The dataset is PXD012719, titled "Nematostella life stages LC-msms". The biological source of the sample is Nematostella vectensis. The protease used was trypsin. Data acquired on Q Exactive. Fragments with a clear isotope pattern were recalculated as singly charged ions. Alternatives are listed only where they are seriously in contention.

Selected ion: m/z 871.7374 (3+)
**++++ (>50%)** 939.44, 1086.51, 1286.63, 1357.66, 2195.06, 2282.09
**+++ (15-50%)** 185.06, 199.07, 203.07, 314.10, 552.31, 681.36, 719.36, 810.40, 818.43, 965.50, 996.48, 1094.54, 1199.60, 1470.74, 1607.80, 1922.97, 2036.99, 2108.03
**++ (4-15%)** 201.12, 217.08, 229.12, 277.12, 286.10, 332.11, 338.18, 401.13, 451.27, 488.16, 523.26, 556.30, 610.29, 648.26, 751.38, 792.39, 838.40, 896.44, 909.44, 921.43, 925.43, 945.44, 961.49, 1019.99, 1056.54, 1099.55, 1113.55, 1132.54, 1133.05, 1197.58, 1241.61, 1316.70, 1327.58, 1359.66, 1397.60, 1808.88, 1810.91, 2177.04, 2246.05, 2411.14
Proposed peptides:
1. DSESSADLSNHLASLFEEETLYR | 0.99
Mods: none; Elemental formula: C111H169N29O44; Share of listed intensity explained: 74%; Cleavages seen: 18 of 22; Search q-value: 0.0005; Protein: Glucose-6-phosphate 1-dehydrogenase (NEMVEDRAFT_v1g246951, A7SRK6); Residues: 109-131; Protein's organism: Nematostella vectensis; Residues whose order the peaks leave open: D1-S2, D7-L8, S9-N10, Y22-R23
Peak annotations: 338.18 y2 | 451.27 y3 | 552.31 y4 | 681.36 y5 | 810.40 y6 | 939.44 y7 | 1086.51 y8 | 1199.60 y9 | 1286.63 y10 | 1357.66 y11 | 1470.74 y12 | 1607.80 y13 | 1808.88 y15 | 2036.99 y17 | 2108.03 y18 | 2195.06 y19 | 2282.09 y20 | 2411.14 y21 | 203.07 b2 | 332.11 b3 | 1327.58 b13 | 792.39 y6-H2O | 921.43 y7-H2O | 896.44 y15-NH3(2+) | 2177.04 y19-H2O | 1132.54 y20-H2O(2+) | 185.06 b2-H2O | 314.10 b3-H2O | 401.13 b4-H2O | 488.16 b5-H2O | 199.07 int(SE-H2O) | 201.12 int(LS) | 217.08 int(SE) | 229.12 int(DL) | 277.12 int(FE)